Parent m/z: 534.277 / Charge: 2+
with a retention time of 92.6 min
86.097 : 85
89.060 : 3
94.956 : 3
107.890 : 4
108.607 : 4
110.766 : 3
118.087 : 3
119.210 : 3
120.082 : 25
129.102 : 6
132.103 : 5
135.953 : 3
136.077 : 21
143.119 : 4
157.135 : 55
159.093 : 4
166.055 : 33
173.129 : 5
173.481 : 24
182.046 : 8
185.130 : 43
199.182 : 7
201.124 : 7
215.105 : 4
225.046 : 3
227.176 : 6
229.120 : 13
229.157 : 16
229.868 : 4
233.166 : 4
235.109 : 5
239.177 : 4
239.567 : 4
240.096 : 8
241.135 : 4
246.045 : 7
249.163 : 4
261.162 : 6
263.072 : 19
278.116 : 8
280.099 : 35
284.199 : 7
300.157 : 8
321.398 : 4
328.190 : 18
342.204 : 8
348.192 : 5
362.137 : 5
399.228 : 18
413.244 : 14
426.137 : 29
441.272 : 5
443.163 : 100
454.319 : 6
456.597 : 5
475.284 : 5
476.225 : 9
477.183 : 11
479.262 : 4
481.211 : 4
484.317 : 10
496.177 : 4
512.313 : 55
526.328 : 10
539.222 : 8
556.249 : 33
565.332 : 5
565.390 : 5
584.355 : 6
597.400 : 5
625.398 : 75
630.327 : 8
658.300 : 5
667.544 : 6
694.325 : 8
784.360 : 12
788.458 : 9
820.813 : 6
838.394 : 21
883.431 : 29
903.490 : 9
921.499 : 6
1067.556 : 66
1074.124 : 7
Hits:
1) ALVDLIYNM(ox) (prob. 99%)
Molecular formula: C48H78N10O15S; Calculated monoisotopic mass: 1066.5369 Da; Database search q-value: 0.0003; Source protein: E3 ubiquitin-protein ligase UBR4 (UBR4, Q5T4S7); Protein's organism: Homo sapiens; Neutral mass: 1066.539 Da
Fragment matches:
imm. L/I	86.097
imm. Y	136.077
a(2)	157.135
y(1)	166.055
b(2)	185.130
internal LI-28	199.182
internal DL-28	201.124
internal VD	215.105
internal LI	227.176
internal DL	229.120
y(2)-17	263.072
internal YN	278.116
y(2)	280.099
b(3)	284.199
internal LVD	328.190
internal DLI	342.204
b(4)	399.228
y(3)-17	426.137
internal LVDL	441.272
y(3)	443.163
a(5)	484.317
b(5)	512.313
y(4)-17	539.222
y(4)	556.249
a(6)	597.400
b(6)	625.398
y(6)	784.360
b(7)	788.458
y(7)	883.431
precursor	1067.556

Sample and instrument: The sample was prepared from Homo sapiens. The peptides were analyzed without enzymatic digestion. The instrument was Orbitrap Fusion.